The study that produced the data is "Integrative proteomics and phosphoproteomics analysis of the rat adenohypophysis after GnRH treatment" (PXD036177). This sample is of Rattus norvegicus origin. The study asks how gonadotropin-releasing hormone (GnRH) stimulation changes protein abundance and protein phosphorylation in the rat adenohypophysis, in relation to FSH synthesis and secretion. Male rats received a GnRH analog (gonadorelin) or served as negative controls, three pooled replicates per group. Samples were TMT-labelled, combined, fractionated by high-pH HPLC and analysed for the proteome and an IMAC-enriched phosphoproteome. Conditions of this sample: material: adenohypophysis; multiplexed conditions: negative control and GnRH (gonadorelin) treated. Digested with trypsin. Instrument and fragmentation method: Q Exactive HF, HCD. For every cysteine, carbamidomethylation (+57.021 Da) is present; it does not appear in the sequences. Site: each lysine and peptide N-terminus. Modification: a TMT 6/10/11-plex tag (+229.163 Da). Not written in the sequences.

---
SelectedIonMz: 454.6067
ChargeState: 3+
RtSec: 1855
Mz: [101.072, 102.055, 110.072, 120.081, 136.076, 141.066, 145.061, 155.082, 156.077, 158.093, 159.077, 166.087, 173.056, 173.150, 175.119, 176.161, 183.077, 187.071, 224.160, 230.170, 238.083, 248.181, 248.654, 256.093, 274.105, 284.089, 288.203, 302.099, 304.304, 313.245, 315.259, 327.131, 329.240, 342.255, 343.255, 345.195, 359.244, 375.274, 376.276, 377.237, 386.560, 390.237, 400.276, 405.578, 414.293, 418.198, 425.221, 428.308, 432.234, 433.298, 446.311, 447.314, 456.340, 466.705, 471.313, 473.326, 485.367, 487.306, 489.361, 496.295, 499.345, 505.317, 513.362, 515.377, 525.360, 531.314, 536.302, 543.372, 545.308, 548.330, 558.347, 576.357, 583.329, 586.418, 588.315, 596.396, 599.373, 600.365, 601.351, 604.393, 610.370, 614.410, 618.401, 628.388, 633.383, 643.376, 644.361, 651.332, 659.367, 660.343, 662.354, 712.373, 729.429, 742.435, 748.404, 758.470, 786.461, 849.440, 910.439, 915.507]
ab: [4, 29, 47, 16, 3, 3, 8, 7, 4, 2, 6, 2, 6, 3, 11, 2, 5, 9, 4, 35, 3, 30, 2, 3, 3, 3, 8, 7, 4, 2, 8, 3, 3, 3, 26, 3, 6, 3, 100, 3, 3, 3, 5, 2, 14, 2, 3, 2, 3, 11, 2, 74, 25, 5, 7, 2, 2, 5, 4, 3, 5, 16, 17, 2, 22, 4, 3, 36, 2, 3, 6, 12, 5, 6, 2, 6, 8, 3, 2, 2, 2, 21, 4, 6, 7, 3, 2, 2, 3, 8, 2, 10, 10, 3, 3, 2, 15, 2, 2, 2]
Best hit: ILSAN(+0.98)GEAK
Est. probability: 0.99
Next best: none
Calculated mass: 1360.7968 Da; Matched intensity: 57%; Bond coverage: 8 of 8; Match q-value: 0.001; Protein match: Plasma membrane calcium-transporting ATPase 1 (Atp2b1, P11505); Location: 614-622; Organism: Rattus norvegicus; Precursor neutral mass: 1360.798 Da
Interpreted peaks:
102.055 → immonium E
141.066 → int. SA-18
145.061 → int. N(+0.98)G-28
159.077 → int. SA
173.056 → int. N(+0.98)G
187.071 → int. AN(+0.98)
224.160 → y2^2
230.170 → whole tag
256.093 → int. SAN(+0.98)-18
274.105 → int. SAN(+0.98)
284.089 → int. N(+0.98)GE-18
302.099 → int. N(+0.98)GE
315.259 → a1
343.255 → b1
359.244 → y1-17
376.276 → y1
447.314 → y2
456.340 → b2
515.377 → a3
525.360 → b3-18
543.372 → b3
558.347 → y3-18
576.357 → y3
586.418 → a4
596.396 → b4-18
614.410 → b4
633.383 → y4
729.429 → b5
748.404 → y5
786.461 → b6
915.507 → b7